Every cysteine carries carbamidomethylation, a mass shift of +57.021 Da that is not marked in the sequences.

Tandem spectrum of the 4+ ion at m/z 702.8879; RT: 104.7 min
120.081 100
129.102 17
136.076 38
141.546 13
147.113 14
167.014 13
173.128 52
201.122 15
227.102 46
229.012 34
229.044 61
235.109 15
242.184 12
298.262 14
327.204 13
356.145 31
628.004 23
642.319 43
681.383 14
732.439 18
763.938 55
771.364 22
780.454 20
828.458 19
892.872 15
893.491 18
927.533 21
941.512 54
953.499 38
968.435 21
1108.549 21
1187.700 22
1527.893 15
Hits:
- IKNEPVVFPEEPEISEELKDLILK (0.90)
Elemental formula: C129H210N28O41; Monoisotopic mass: 2807.5208 Da; Mass error: +0.6 ppm; Intensity explained: 43%; Backbone bonds with an ion: 8 of 23; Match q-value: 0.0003; From protein: Calcium/calmodulin-dependent protein kinase kinase 1 (CAMKK1, Q8N5S9); Residues: 365-388; Measured neutral mass: 2807.522 Da; Order not shown by the fragments: I1-K2, N3-V6, P9-E10, P12-I14, S15-L23
Peak assignments: {"y1": 147.11, "y10": 1187.70, "y13²⁺": 763.94, "y14²⁺": 828.46, "y16²⁺": 941.51, "y16³⁺": 628.00, "b2": 242.18, "b6": 681.38, "b7": 780.45, "b8": 927.53, "y1-H2O": 129.10, "internal PEE": 356.15, "Imm-F": 120.08}

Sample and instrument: The sample was sourced from Homo sapiens. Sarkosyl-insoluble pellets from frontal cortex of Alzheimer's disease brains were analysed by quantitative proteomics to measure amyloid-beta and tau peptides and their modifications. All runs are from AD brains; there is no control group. The sample: material: frontal cortex; clinical group: Alzheimer's disease. The protein sample was treated with trypsin for digestion. Mass spectrometer Orbitrap Eclipse, fragmentation HCD.